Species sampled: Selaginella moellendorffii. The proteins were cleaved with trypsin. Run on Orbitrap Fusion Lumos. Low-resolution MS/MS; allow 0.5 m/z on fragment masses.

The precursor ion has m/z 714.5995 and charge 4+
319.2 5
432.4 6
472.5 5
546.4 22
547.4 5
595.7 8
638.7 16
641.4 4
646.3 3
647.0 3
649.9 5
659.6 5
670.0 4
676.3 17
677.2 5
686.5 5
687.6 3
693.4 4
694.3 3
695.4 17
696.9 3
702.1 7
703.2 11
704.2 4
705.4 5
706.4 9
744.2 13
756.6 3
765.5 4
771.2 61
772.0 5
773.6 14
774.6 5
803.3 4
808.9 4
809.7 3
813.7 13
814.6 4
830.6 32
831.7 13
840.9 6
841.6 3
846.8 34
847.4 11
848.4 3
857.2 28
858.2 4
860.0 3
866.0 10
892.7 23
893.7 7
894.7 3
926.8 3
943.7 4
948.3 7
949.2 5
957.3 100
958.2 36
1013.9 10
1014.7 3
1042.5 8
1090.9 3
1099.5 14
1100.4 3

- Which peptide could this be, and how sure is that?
  NEHFIPYFHEATPEAELGNLNIGSR
Match confidence: 0.99

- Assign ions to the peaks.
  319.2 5 y3
432.4 6 y4
472.5 5 none
546.4 22 y5
547.4 5 y5 isotope
595.7 8 none
638.7 16 b16+++
641.4 4 none
646.3 3 none
647.0 3 none
649.9 5 none
659.6 5 y6
670.0 4 none
676.3 17 none
677.2 5 none
686.5 5 none
687.6 3 none
693.4 4 none
694.3 3 none
695.4 17 b18+++
696.9 3 none
702.1 7 none
703.2 11 none
704.2 4 none
705.4 5 none
706.4 9 none
744.2 13 b12++
756.6 3 none
765.5 4 none
771.2 61 none
772.0 5 none
773.6 14 y7
774.6 5 y7 isotope
803.3 4 none
808.9 4 none
809.7 3 none
813.7 13 y8-NH3
814.6 4 y8-NH3 isotope
830.6 32 y8
831.7 13 y8 isotope
840.9 6 none
841.6 3 none
846.8 34 b22+++
847.4 11 none
848.4 3 none
857.2 28 b14++
858.2 4 none
860.0 3 none
866.0 10 none
892.7 23 b15++
893.7 7 none
894.7 3 none
926.8 3 none
943.7 4 y9
948.3 7 none
949.2 5 none
957.3 100 b16++
958.2 36 none
1013.9 10 b17++
1014.7 3 none
1042.5 8 b18++
1090.9 3 none
1099.5 14 b19++ or y20-H2O++
1100.4 3 none

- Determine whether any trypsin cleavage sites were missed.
  None.

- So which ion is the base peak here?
  Identity of m/z 957.3: b16++ - the first 16 residues (NEHFIPYFHEATPEAE), charge 2+.

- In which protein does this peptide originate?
  phosphoenolpyruvate carboxylase (SELMODRAFT_148941, D8RQ18), residues 822 to 846; the same sequence is also encoded elsewhere (other genes: 1).